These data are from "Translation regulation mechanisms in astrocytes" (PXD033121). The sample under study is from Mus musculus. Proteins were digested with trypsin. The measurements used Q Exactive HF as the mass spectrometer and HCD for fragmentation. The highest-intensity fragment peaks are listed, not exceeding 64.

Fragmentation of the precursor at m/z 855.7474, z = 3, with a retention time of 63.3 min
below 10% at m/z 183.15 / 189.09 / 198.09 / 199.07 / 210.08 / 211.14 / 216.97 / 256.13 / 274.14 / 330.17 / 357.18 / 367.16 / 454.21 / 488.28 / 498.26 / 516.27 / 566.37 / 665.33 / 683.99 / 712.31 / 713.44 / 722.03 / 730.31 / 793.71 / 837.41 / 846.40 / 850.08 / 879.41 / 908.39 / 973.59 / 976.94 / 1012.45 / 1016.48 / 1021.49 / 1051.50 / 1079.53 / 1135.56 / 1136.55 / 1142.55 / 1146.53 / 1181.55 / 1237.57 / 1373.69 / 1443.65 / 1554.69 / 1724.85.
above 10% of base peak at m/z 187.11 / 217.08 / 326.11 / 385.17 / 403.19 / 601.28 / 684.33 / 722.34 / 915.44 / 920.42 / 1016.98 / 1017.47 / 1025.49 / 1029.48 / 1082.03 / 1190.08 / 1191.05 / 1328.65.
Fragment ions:
326.11 → y2+
454.21 → y3+
601.28 → y4+
730.31 → y5+
915.44 → y7+
1029.48 → y8+
1142.55 → y9+
1328.65 → y10+
1443.65 → y11+
722.34 → y11++
920.42 → y14++
976.94 → y15++
1025.49 → y16++
1082.03 → y17++
1146.53 → y18++
1190.08 → y19++
793.71 → y19+++
187.11 → b2+
274.14 → b3+
403.19 → b4+
516.27 → b5+
712.31 → y5-H2O+
1012.45 → y8-NH3+
1554.69 → y12-NH3+
1016.48 → y16-H2O++
1016.98 → y16-NH3++
1181.55 → y19-NH3++
256.13 → b3-H2O+
385.17 → b4-H2O+
498.26 → b5-H2O+
488.28 → a5+
850.08 → parent-NH3+++
183.15 → internal LP-CO
189.09 → internal SE-CO
199.07 → internal SE-H2O
211.14 → internal LP
217.08 → internal SE
330.17 → internal SEL
Rank 1: SVSELPIMHQDWLNGKEFKC(triox)R - highly likely
Elemental formula: C111H173N31O35S2
Calculated mass: 2564.2152 Da
Error: +2.0 ppm
Precursor neutral mass: 2564.220 Da
Order not fixed by the main ion series: S1-V2, M8-Q10, G15-K16, C20-R21